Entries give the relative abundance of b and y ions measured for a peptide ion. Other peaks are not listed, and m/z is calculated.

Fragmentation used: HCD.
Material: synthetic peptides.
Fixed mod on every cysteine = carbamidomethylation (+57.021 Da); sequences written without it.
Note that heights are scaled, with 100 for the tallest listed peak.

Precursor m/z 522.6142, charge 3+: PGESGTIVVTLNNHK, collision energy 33
147.113 / 31 y1; 155.081 / 17 b2; 284.124 / 24 b3;
284.172 / 11 y2; 363.698 / 18 y6^2; 371.156 / 5 b4;
398.215 / 11 y3; 413.233 / 15 y7^2; 428.178 / 7 b5;
462.767 / 8 y8^2; 512.258 / 32 y4; 529.225 / 48 b6;
625.342 / 41 y5; 642.309 / 60 b7; 710.365 / 5 b14^2;
726.389 / 100 y6; 734.891 / 4 y14^2; 741.378 / 34 b8;
825.458 / 71 y7; 840.446 / 7 b9; 924.526 / 28 y8;
1037.610 / 4 y9

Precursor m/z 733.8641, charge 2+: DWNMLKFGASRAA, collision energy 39
161.092 / 3 y2; 302.114 / 100 b2; 317.193 / 4 y3;
404.225 / 18 y4; 404.227 / 18 y8^2; 416.156 / 75 b3;
460.769 / 1 y9^2; 475.262 / 8 y5; 526.289 / 2 y10^2;
532.284 / 51 y6; 547.197 / 9 b4; 583.311 / 2 y11^2;
660.281 / 1 b5; 679.352 / 91 y7; 689.340 / 1 b12^2;
807.447 / 66 y8; 920.531 / 37 y9; 1051.572 / 16 y10;
1165.615 / 13 y11

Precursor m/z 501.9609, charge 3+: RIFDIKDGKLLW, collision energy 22
205.097 / 9 y1; 318.181 / 2 y2; 430.255 / 8 y7^2;
444.751 / 3 b7^2; 486.797 / 100 y8^2; 532.288 / 63 b4;
537.309 / 2 b9^2; 593.851 / 5 b10^2; 616.382 / 1 y5;
645.372 / 9 b5; 650.393 / 18 b11^2; 731.409 / 13 y6;
859.504 / 2 y7

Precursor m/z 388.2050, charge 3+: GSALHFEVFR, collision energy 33
145.061 / 13 b2; 175.119 / 17 y1; 322.187 / 29 y2;
349.187 / 1 y5^2; 417.716 / 80 y6^2; 421.256 / 23 y3;
466.241 / 1 b5; 474.259 / 9 y7^2; 509.777 / 7 y8^2;
550.298 / 37 y4; 553.293 / 1 y9^2; 697.367 / 100 y5;
834.426 / 18 y6; 947.510 / 1 y7

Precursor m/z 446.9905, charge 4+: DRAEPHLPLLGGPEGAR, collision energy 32
175.119 / 15 y1; 246.156 / 2 y2; 265.140 / 67 y5^2;
285.138 / 3 b5^2; 293.651 / 9 y6^2; 303.178 / 55 y3;
322.162 / 2 y7^2; 353.667 / 63 b6^2; 410.209 / 76 b7^2;
432.220 / 57 y4; 458.735 / 43 b8^2; 472.215 / 16 b4;
515.277 / 100 b9^2; 529.273 / 33 y5; 569.268 / 7 b5;
571.819 / 7 b10^2; 586.294 / 14 y6; 600.330 / 9 b11^2;
628.841 / 14 b12^2; 643.316 / 33 y7; 706.327 / 20 b6;
756.400 / 3 y8; 757.410 / 1 y15^2; 819.411 / 39 b7

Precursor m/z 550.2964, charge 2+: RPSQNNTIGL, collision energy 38
132.102 / 35 y1; 189.123 / 44 y2; 254.161 / 32 b2;
292.151 / 2 b5^2; 302.207 / 3 y3; 341.193 / 9 b3;
349.172 / 10 b6^2; 399.696 / 34 b7^2; 469.252 / 21 b4;
583.295 / 38 b5; 697.338 / 50 b6; 798.385 / 100 b7;
911.469 / 20 b8; 968.491 / 16 b9

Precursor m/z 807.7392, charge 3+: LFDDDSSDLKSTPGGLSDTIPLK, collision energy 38
147.113 / 28 y1; 260.197 / 17 y2; 261.160 / 14 b2;
357.250 / 100 y3; 376.187 / 5 b3; 470.334 / 6 y4;
491.214 / 5 b4; 549.314 / 4 y11^2; 571.381 / 6 y5;
606.241 / 2 b5; 686.408 / 4 y6; 707.401 / 2 y14^2;
711.325 / 2 b13^2; 773.440 / 6 y7; 886.524 / 1 y8;
895.332 / 3 b8; 943.546 / 3 y9; 1000.567 / 5 y10;
1097.620 / 16 y11; 1198.668 / 3 y12; 1285.700 / 6 y13;
1413.795 / 2 y14